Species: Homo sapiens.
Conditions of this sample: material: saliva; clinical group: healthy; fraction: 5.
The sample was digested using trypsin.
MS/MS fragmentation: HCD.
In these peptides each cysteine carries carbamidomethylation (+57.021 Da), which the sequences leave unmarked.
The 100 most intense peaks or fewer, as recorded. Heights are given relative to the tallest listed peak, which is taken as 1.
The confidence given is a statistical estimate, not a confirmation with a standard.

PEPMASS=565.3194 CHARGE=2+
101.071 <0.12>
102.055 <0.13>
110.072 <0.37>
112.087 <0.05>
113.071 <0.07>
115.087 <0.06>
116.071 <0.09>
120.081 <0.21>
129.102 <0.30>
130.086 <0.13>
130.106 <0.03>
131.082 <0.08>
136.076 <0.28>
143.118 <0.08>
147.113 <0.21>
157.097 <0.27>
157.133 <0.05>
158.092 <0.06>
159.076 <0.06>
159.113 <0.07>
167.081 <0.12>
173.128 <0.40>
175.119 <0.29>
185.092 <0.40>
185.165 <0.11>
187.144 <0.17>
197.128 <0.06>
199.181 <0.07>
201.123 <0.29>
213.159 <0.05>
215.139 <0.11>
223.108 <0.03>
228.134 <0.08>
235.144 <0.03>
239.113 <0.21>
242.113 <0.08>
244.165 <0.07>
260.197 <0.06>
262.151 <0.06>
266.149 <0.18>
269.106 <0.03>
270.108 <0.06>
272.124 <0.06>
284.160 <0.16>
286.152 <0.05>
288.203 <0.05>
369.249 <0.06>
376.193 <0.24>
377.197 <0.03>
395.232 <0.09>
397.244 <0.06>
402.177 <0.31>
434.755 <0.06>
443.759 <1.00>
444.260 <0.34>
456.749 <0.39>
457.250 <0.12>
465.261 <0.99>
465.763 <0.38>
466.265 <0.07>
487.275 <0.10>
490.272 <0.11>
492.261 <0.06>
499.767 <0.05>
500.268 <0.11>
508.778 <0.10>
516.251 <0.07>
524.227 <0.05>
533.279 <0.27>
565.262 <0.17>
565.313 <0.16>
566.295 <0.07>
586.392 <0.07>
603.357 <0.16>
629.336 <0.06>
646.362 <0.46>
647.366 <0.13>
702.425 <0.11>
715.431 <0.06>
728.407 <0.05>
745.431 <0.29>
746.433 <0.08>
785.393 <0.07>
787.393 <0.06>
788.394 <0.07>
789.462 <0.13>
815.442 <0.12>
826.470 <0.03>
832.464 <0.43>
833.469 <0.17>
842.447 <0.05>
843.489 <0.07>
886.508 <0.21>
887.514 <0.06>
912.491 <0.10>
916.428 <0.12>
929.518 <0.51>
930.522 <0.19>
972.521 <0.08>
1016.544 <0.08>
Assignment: ISPSVLR(cit)NSR
Probability: 95%
Calculated monoisotopic mass: 1128.6251 Da; Mass error: -0.8 ppm; Source protein: Specifically androgen-regulated gene protein (SARG, Q9BW04); Organism: Homo sapiens; Stretches of unproven order: none
Interpreted peaks: 112.087 [imm(R-17)] | 158.092 [y1-17] | 173.128 [a2] | 175.119 [y1] | 201.123 [b2] | 262.151 [y2] | 266.149 [int(PSV-18)] | 272.124 [int(SPS)] | 284.160 [int(PSV)] | 376.193 [y3] | 377.197 [y3 isotope] | 397.244 [int(PSVL)] | 456.749 [y8-17^2+] | 457.250 [y8-17^2+ isotope] | 465.261 [y8^2+] | 465.763 [y8^2+ isotope] | 466.265 [y8^2+ 2nd isotope] | 499.767 [y9-18^2+] | 500.268 [y9-17^2+] | 508.778 [y9^2+] | 516.251 [y4-17] | 533.279 [y4] | 629.336 [y5-17] | 646.362 [y5] | 647.366 [y5 isotope] | 728.407 [y6-17] | 745.431 [y6] | 746.433 [y6 isotope] | 815.442 [y7-17] | 832.464 [y7] | 833.469 [y7 isotope] | 912.491 [y8-17] | 929.518 [y8] | 930.522 [y8 isotope] | 1016.544 [y9]